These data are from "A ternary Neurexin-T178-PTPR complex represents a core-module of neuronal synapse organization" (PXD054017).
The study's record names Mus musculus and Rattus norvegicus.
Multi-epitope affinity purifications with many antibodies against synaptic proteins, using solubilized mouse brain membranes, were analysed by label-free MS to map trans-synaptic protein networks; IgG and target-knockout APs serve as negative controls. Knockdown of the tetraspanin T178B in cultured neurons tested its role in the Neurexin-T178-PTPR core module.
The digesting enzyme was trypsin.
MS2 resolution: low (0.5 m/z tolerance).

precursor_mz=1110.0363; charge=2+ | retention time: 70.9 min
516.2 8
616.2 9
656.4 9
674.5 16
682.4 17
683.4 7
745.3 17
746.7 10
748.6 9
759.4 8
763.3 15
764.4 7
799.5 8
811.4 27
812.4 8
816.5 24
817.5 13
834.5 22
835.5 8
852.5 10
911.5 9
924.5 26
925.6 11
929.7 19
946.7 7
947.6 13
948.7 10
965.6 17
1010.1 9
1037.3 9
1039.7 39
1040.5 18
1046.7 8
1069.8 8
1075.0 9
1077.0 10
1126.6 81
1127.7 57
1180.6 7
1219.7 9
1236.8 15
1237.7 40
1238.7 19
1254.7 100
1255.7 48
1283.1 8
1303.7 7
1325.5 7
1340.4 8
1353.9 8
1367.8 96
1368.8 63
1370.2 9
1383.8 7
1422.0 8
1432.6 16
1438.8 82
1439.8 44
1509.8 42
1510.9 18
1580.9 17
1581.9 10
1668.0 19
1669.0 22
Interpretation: SLSTYSAAALQSDLED(+57.02)SLYK
Match confidence: 55%
Alternatives: SLSTYSAAALQSDLEDSLYK(+57.02) (10%); SLSTYSAAALQSDLE(+57.02)DSLYK (5%); something else (30%)
Measured neutral mass: 2218.058 Da
Marked peaks for the leading candidate:
mz,ion
682.4,y5
683.4,y5 13C
811.4,y6
812.4,y6 13C
834.5,b9-H2O
852.5,b9
924.5,y7
925.6,y7 13C
947.6,b10-H2O
948.7,b10-H2O 13C
965.6,b10
1010.1,y18++
1039.7,y8
1040.5,y8 13C
1126.6,y9
1127.7,y9 13C
1180.6,b12
1237.7,y10-NH3
1238.7,y10-NH3 13C
1254.7,y10
1255.7,y10 13C
1367.8,y11
1368.8,y11 13C
1438.8,y12
1439.8,y12 13C
1509.8,y13
1510.9,y13 13C
1580.9,y14
1581.9,y14 13C
1668.0,y15
1669.0,y15 13C